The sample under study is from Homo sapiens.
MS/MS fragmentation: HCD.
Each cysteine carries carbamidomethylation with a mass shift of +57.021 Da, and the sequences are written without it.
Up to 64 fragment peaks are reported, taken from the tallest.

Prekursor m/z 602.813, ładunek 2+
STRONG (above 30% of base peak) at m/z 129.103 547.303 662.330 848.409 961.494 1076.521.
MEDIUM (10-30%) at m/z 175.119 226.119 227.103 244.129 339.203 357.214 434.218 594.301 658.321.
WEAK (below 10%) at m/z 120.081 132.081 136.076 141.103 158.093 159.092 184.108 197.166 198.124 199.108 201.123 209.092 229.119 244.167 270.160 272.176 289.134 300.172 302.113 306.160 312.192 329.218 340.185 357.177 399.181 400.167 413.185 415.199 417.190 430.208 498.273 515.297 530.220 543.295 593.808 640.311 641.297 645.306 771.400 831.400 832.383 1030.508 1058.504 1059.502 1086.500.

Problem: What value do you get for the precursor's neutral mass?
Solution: 1203.611 Da, where the mass equals 2 times (m/z − 1.00728).

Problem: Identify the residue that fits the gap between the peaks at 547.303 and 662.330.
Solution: Gap 115.027: aspartate (D), residue mass 115.027.

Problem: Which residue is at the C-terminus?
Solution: Arginine [R].

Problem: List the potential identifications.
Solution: KDIWDIQMR [0.99]

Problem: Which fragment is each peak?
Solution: {"y1-NH3": 158.09, "W immonium": 159.09, "y1": 175.12, "internal DI-CO": 201.12, "b2-H2O": 226.12, "b2-NH3": 227.10, "internal DI": 229.12, "b2": 244.13, "internal IW-CO": 272.18, "y2-NH3": 289.13, "internal IW": 300.17, "internal WD": 302.11, "y2": 306.16, "a3": 329.22, "b3-H2O": 339.20, "b3-NH3": 340.19, "internal DIQ": 357.18, "b3": 357.21, "internal DIW": 415.20, "y3-NH3": 417.19, "y3": 434.22, "a4": 515.30, "b4": 543.30, "y4": 547.30, "p-H2O++": 593.81, "p-NH3++": 594.30, "b5-H2O": 640.31, "b5-NH3": 641.30, "y5-NH3": 645.31, "b5": 658.32, "y5": 662.33, "b6": 771.40, "y6": 848.41, "y7": 961.49, "b8": 1030.51, "y8-H2O": 1058.50, "y8-NH3": 1059.50, "y8": 1076.52}